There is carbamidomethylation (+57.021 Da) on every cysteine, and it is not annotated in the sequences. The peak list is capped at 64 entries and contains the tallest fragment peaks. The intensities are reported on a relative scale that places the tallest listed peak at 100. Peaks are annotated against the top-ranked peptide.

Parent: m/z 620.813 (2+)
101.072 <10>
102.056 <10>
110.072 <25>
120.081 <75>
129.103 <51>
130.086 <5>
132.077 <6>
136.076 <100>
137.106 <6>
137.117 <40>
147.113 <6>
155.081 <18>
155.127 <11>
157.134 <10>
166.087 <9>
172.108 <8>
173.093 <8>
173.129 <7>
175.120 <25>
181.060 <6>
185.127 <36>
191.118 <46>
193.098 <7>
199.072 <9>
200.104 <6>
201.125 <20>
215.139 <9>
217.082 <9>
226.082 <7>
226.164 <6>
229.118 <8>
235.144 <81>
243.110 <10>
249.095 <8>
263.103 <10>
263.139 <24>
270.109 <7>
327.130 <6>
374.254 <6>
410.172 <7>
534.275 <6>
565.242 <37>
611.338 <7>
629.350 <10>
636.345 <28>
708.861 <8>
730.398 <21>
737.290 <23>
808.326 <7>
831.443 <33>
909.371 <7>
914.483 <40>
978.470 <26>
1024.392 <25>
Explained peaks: 185.127 -> y1 +R[+10.0083]; 629.350 -> y5; 730.398 -> y6 +T; 831.443 -> y7 +T; 978.470 -> y8 +M[+15.9949]; 263.139 -> b2 +YV; 410.172 -> b3 +M[+15.9949]; 611.338 -> y5-H2O; 914.483 -> y8-CH4SO; 235.144 -> a2; 102.056 -> immonium E; 136.076 -> immonium Y
Rank 1: YVM[+15.9949]TTTTLER[+10.0083] (confidence 99%)
Modified residues: oxidation on M3 and a heavy SILAC label on R10
Intensity explained: 38%
Neutral mass: 1239.611 Da
Order taken from the database: Y1-V2, T6-E9

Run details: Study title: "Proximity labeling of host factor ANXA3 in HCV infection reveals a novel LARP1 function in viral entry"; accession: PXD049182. SILAC-labeled Huh7.5 cells, biotin labeling, streptavidin pull-down of mixed light/heavy lysates, SDS-PAGE and in-gel trypsin digestion; nanoAcquity C18 60 min gradient, Q Exactive DDA top15 HCD. The sample: organism: Homo sapiens; hepatitis C virus; strain: Huh7.5; material: cell lysate streptavidin pull-down; extract: biotinylated proteins, streptavidin enrichment, in-gel trypsin digest. The digesting enzyme was trypsin. Which instrument and fragmentation? Q Exactive and HCD.